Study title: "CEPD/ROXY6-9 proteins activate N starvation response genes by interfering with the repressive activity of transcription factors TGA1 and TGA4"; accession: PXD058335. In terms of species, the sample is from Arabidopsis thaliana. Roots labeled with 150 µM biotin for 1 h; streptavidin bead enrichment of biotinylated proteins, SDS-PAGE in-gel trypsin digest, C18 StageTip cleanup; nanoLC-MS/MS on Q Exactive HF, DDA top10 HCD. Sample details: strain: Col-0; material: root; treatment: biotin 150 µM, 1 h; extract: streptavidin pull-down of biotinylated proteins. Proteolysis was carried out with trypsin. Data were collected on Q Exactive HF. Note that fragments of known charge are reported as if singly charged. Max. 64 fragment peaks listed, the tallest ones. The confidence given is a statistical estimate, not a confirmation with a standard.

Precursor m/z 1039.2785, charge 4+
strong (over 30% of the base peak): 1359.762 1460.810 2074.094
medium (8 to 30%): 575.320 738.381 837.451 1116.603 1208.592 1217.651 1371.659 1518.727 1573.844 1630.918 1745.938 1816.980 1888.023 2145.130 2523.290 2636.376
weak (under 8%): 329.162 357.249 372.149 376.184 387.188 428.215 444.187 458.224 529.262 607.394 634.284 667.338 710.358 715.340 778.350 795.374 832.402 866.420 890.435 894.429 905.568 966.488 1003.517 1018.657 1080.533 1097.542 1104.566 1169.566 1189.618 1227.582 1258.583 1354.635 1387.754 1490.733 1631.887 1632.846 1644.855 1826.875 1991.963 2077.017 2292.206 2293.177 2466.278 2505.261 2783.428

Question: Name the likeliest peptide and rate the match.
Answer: AKDFIYVENQYFLGSSFAWAADGITPEDINALHLIPK, probability 99%

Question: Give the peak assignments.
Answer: int. AWA = 329.16, y3 = 357.25, int. ENQ = 372.15, int. DFI = 376.18, int. DGIT = 387.19, int. WAAD = 444.19, b5 = 575.32, y5 = 607.39, b6 = 738.38, b7 = 837.45, y8 = 905.57, b8 = 966.49, b9 = 1080.53, b20^2 = 1169.57, b10 = 1208.59, b11-NH3 = 1354.64, y12 = 1359.76, b11 = 1371.66, y13 = 1460.81, a12 = 1490.73, b12 = 1518.73, y15 = 1630.92, y16 = 1745.94, y17 = 1816.98, y18 = 1888.02, b17-H2O = 1991.96, y19 = 2074.09, y20 = 2145.13, y21 = 2292.21, y23 = 2466.28, y24-H2O = 2505.26, y24 = 2523.29, y25 = 2636.38, y26 = 2783.43

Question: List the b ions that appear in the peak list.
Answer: b5, b6, b7, b8, b9, b10, b11, b12 and b20.

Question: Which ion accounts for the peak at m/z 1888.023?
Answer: The peak at m/z 1888.023 is assigned to y18, which represents the last 18 residues (AADGITPEDINALHLIPK), charge 1+.